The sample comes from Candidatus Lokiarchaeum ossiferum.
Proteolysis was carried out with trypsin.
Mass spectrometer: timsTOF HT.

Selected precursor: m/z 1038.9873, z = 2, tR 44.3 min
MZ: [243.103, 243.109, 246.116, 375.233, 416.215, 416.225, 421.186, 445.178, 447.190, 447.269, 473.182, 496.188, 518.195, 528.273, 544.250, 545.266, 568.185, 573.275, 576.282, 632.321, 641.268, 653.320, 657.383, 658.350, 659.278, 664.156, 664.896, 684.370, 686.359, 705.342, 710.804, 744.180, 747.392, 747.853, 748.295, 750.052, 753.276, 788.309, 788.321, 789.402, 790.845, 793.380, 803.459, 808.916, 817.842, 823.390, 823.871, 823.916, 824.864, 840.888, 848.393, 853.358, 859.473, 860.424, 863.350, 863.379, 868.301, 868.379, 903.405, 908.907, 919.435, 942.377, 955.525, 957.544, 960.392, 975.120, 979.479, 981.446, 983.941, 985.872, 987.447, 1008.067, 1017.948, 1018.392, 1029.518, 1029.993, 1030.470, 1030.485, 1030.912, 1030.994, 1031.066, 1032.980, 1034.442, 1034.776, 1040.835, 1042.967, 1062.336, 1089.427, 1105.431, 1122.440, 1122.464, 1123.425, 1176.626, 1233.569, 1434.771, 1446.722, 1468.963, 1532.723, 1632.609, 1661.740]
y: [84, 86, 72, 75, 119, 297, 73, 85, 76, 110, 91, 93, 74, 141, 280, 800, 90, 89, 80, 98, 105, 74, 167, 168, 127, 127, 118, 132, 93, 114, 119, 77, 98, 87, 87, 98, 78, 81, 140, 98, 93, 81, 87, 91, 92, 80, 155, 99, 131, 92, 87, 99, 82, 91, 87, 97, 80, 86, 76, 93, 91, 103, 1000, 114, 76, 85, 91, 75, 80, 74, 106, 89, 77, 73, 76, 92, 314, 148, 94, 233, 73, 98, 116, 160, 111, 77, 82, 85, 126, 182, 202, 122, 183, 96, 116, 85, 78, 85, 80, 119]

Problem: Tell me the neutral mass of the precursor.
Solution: Multiplying (m/z − 1.00728) by 2 gives a neutral mass of 2075.960 Da.

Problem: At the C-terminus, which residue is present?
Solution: The residue is arginine (R).

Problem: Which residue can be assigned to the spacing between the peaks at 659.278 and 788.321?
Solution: The residue mass of glutamate (E) is 129.043, which matches the gap of 129.043.

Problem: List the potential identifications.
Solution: NQMAVDENGYPLSLEPSGR (99%)

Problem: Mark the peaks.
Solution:
- 243.109: b2
- 416.225: y4
- 445.178: b4
- 544.250: b5
- 545.266: y5
- 641.268: b6-H2O
- 658.350: y6
- 659.278: b6
- 788.321: b7
- 942.377: b9-NH3
- 955.525: y9
- 1029.993: parent-H2O^2
- 1030.470: parent-NH3^2
- 1105.431: b10-NH3
- 1122.464: b10
- 1532.723: b14
- 1661.740: b15

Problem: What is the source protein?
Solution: Peptidase S8/S53 domain-containing protein (NEF87_001474, A0ABY6HNV3), residues 226 to 244.

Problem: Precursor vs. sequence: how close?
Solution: Calc. m/z 1038.9864, error +0.9 ppm.